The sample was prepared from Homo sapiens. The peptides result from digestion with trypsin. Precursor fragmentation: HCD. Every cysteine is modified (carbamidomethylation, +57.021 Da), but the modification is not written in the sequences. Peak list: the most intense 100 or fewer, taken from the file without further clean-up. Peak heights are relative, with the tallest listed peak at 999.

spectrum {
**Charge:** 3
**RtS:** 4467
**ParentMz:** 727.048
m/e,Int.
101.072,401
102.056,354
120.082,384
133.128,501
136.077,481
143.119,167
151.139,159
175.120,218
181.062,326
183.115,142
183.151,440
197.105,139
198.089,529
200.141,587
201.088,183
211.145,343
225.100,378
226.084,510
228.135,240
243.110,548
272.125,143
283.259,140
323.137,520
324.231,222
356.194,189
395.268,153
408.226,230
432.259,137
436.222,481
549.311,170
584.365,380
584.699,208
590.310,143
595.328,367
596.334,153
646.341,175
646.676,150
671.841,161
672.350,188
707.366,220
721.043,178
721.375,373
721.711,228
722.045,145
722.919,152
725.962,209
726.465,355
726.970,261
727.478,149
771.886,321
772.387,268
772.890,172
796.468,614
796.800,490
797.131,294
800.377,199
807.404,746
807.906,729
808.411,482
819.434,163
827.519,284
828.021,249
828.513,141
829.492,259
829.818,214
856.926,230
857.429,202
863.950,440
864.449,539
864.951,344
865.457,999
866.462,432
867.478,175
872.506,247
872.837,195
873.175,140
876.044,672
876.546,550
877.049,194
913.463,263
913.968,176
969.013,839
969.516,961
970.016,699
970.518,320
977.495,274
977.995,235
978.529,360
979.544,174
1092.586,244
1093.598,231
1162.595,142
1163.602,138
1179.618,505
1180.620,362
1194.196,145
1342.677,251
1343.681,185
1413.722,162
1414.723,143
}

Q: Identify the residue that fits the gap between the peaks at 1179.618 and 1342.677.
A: The interval measures 163.059 and matches tyrosine (Y), residue mass 163.063.

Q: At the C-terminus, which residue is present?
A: The residue is arginine (R).

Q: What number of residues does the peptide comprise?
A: A total of 19 residues.

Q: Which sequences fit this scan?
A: QNPLLAEAYSNLGNVYKER (0.99)

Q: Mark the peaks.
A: 175.120 [y_1] | 432.259 [y_3] | 595.328 [y_4] | 865.457 [y_7] | 1092.586 [y_9] | 1179.618 [y_10] | 590.310 [y_10^2] | 1342.677 [y_11] | 671.841 [y_11^2] | 1413.722 [y_12] | 707.366 [y_12^2] | 771.886 [y_13^2] | 807.404 [y_14^2] | 863.950 [y_15^2] | 969.013 [y_17^2] | 243.110 [b_2] | 1162.595 [y_10-NH3] | 225.100 [b_2-H2O] | 226.084 [b_2-NH3] | 323.137 [b_3-NH3] | 436.222 [b_4-NH3] | 549.311 [b_5-NH3] | 819.434 [b_8-H2O] | 101.072 [a_1] | 721.043 [precursor-H2O^3] | 721.375 [precursor-NH3^3] | 183.151 [internal-PL-CO] | 200.141 [internal-NL-CO] | 201.088 [internal-AE] | 211.145 [internal-PL] | 228.135 [internal-NL] | 272.125 [internal-AEA] | 324.231 [internal-PLL] | 395.268 [internal-PLLA] | 102.056 [E immonium] | 136.077 [Y immonium] | 596.334 [y_4 13C] | 721.711 [precursor-NH3^3 13C] | 722.045 [precursor-NH3^3 13C2] | 772.387 [y_13^2 13C] | 772.890 [y_13^2 13C2] | 807.906 [y_14^2 13C] | 808.411 [y_14^2 13C2] | 864.449 [y_15^2 13C] | 864.951 [y_15^2 13C2] | 866.462 [y_7 13C] | 969.516 [y_17^2 13C] | 970.016 [y_17^2 13C2] | 970.518 [y_17^2 13C3] | 1093.598 [y_9 13C] | 1163.602 [y_10-NH3 13C] | 1180.620 [y_10 13C] | 1343.681 [y_11 13C] | 1414.723 [y_12 13C]

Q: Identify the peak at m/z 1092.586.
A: The peak at m/z 1092.586 is the ion y_9, which here means the last 9 residues (NLGNVYKER), charge 1+.